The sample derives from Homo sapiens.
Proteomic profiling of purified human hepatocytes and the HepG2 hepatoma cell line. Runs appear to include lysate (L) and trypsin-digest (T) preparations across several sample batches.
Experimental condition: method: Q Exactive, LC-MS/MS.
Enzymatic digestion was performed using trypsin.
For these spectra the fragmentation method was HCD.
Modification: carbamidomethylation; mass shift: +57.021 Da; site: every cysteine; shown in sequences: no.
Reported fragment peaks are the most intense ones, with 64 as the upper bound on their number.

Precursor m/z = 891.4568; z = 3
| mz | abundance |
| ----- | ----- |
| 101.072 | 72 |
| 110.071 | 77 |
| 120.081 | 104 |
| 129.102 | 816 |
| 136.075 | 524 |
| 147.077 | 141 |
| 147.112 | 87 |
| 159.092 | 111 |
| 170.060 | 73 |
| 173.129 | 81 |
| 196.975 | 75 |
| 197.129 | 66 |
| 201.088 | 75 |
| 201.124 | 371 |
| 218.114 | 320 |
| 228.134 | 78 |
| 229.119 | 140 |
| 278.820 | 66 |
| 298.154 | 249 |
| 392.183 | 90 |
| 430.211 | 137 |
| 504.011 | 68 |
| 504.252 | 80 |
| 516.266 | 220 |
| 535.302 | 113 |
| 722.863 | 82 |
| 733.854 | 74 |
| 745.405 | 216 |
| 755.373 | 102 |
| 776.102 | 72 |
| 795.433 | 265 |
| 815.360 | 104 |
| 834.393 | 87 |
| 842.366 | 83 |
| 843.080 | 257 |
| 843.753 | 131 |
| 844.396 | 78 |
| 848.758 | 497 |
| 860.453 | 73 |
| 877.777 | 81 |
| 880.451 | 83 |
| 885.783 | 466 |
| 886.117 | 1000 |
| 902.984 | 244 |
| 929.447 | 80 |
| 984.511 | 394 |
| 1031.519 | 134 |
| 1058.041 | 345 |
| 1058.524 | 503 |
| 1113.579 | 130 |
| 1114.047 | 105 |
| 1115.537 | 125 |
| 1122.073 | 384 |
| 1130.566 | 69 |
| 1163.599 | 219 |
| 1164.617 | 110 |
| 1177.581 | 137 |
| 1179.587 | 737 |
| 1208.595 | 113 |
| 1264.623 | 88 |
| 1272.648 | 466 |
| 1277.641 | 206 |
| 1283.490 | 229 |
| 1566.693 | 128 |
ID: KWDQFYSEVLGRPTTLSETMRK 90%
Molecular formula: C119H186N32O36S | Precursor error: +2.1 ppm | Explained intensity: 57% | Bond coverage: 10 of 21 | Protein: UDP-glucuronosyltransferase 2B10 (UGT2B10, P36537) | Neutral mass: 2671.349 Da | Stretches of unproven order: S7-V9, L10-R12, P13-E18, T19-R21
Ions assigned:
immonium Q: 101.072
immonium F: 120.081
y1-H2O: 129.102
immonium Y: 136.075
y1: 147.112
immonium W: 159.092
b2-NH3: 298.154
b3: 430.211
y4: 535.302
y13++: 745.405
b12++: 755.373
y21+++: 848.758
precursor-NH3+++: 885.783
precursor-NH3+++ M+1: 886.117
y16++: 902.984
y17++: 984.511
y18++: 1058.041
y19-NH3++: 1113.579
y19++: 1122.073
y10: 1163.599
y20++: 1179.587
y21++: 1272.648